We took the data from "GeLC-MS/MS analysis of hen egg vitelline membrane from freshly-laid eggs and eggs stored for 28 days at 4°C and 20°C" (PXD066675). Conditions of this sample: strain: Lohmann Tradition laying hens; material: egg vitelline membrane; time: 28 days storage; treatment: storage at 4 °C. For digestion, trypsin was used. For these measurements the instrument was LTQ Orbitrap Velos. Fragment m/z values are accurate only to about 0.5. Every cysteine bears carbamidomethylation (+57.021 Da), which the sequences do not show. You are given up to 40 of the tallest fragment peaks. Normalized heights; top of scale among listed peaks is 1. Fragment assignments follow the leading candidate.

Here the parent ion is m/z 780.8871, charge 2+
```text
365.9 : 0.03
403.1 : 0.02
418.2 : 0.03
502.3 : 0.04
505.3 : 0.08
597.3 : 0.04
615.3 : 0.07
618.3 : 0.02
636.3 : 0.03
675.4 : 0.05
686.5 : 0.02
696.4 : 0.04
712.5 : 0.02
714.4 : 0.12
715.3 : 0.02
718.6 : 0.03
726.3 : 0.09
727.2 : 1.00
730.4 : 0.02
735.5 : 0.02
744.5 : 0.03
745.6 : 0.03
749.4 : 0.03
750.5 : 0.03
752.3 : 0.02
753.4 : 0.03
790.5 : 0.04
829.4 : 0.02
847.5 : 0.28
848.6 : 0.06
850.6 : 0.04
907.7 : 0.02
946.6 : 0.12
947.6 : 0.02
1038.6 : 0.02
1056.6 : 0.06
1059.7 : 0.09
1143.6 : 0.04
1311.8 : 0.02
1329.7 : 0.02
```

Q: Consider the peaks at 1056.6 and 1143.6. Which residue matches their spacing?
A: The gap is 87.0, which matches serine (S), residue mass 87.0.

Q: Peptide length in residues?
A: Peptide length = 15 residues.

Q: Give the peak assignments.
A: 418.2 y3 +WGR, 505.3 y4 +S, 618.3 y5 +L, 675.4 y6 +G, 790.5 y7 +D, 847.5 y8 +G, 946.6 y9 +V, 1059.7 y10 +L, 403.1 b4, 502.3 b5 +V, 615.3 b6 +L, 714.4 b7 +V, 1056.6 b11, 1143.6 b12 +S, 1329.7 b13 +W, 829.4 y8-H2O, 597.3 b6-H2O, 696.4 b7-H2O, 753.4 b8-H2O, 1038.6 b11-H2O, 1311.8 b13-H2O, 686.5 a7, 715.3 b7 M+1, 848.6 y8 M+1, 947.6 y9 M+1

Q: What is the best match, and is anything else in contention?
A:
- SDEAVLVGDGLSWGR [near certain]

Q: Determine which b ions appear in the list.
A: b4, b5, b6, b7, b11, b12 and b13.

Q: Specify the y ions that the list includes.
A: y3, y4, y5, y6, y7, y8, y9 and y10.

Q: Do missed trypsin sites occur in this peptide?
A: No site was missed.